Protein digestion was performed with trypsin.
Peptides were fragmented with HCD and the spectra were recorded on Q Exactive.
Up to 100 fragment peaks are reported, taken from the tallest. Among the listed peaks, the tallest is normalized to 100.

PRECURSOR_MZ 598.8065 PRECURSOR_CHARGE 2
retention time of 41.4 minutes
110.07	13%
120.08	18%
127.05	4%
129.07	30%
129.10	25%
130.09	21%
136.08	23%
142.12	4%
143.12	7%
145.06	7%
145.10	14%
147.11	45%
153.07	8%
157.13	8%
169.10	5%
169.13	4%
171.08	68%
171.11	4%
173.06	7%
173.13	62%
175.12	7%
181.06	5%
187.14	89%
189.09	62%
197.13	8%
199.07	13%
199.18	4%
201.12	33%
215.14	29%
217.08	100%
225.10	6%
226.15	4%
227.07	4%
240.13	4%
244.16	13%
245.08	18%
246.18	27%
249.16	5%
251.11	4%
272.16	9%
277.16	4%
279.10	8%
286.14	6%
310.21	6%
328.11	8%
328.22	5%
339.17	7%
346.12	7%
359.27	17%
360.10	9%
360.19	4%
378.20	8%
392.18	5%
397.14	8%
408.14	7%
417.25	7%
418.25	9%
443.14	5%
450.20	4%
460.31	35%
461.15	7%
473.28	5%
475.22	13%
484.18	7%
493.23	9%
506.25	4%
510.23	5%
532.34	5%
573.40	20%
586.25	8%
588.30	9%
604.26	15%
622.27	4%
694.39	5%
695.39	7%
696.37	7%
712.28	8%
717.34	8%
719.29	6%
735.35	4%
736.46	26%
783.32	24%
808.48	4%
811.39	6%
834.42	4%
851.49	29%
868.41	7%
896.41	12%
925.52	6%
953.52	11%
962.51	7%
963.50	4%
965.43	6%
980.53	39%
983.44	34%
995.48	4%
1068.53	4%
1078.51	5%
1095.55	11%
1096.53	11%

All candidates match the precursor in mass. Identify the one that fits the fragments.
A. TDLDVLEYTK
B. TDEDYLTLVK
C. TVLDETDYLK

B.

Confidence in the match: 99%
Annotation: y1+ at 147.11 | y2+ at 246.18 | y3+ at 359.27 | y4+ at 460.31 | y5+ at 573.40 | y6+ at 736.46 | y7+ at 851.49 | y8+ at 980.53 | y9+ at 1095.55 | b2+ at 217.08 | b3+ at 346.12 | b4+ at 461.15 | y1-H2O+ at 129.10 | y1-NH3+ at 130.09 | y7-H2O++ at 417.25 | y8-H2O+ at 962.51 | y8-NH3+ at 963.50 | b2-H2O+ at 199.07 | b3-H2O+ at 328.11 | b4-H2O+ at 443.14 | b6-H2O+ at 719.29 | a2+ at 189.09 | internal-LTL-H2O at 310.21 | internal-LTL at 328.22 | internal-DED at 360.10 | internal-YLT at 378.20 | internal-DYL at 392.18 | internal-EDY at 408.14 | internal-DYLT at 493.23 | Imm-Y at 136.08